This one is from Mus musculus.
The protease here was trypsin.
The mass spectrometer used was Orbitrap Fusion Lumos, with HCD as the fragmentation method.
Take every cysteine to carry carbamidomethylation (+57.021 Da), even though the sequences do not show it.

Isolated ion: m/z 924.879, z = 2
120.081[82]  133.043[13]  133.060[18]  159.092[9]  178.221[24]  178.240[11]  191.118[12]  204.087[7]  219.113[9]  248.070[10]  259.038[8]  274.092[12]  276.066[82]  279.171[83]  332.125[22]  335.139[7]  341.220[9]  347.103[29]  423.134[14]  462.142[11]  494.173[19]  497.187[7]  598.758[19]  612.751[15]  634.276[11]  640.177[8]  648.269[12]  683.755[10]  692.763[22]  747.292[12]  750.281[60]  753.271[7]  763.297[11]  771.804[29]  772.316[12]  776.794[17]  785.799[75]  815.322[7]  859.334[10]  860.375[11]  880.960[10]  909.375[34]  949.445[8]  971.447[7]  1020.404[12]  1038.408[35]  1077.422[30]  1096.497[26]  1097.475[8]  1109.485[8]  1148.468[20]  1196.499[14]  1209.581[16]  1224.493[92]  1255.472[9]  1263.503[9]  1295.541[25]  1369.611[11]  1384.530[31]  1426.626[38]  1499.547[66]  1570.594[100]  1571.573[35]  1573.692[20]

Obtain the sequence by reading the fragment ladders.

The neutral mass is 1847.743 Da for the 2+ precursor at m/z 924.879.

With water plus a proton (19.018) as the starting point, the y ladder from the C-terminus reads:
y2 279.171: +260.153 = possibly F + L/I
y? 1096.497: +817.326 = a gap, not read here
y? 1209.581: +113.084 = L/I
y? 1369.611: +160.030 = C(+57.02)
y? 1426.626: +57.015 = G
y? 1573.692: +147.066 = F
End of the y ladder to MH+: 275.06 = possibly C(+57.02) + D

b series | from N-terminus | start H+ (1.007):
b2 276.066: +275.059 = possibly C(+57.02) + D
b3 423.134: +147.068 = F
b? 753.271: +330.137 = a gap, not read here
b? 909.375: +156.104 = R
b? 1038.408: +129.033 = E
b? 1224.493: +186.085 = W
b? 1384.530: +160.037 = C(+57.02)
b? 1499.547: +115.017 = D
b? 1570.594: +71.047 = A
MH+ minus water minus the last b ion: 260.15 = possibly F + L/I

These steps get as far as [275.059]FGCLREWCDA[260.153], leaving the gaps open. Each L may be isoleucine.

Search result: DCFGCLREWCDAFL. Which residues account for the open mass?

DC(cam) weighs 275.058, for the gap of 275.059.
FL weighs 260.152, for the gap of 260.153.
Whole peptide: calculated 1847.743 Da, measured 1847.743.

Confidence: confident
Annotation: 1570.594 b12 | 1224.493 b9 | 279.171 y2 | 276.066 b2 | 120.081 F immonium | 785.799 b12++ | 1499.547 b11 | 750.281 b11++ | 1426.626 y11 | 1038.408 b8 | 909.375 b7 | 1384.530 b10 | 347.103 internal CDA | 1096.497 y8 | 692.763 b10++ | 1573.692 y12 | 494.173 internal CDAF | 776.794 b12-H2O++ | 1209.581 y9 | 612.751 b9++ | 1196.499 a9 | 423.134 b3 | 133.043 C(cam) immonium | 1020.404 b8-H2O | 191.118 internal AF-CO | 1369.611 y10 | 462.142 b4-H2O | 859.334 b13++ | 248.070 a2 | 683.755 b10-H2O++ | 219.113 internal AF | 159.092 W immonium | 753.271 b6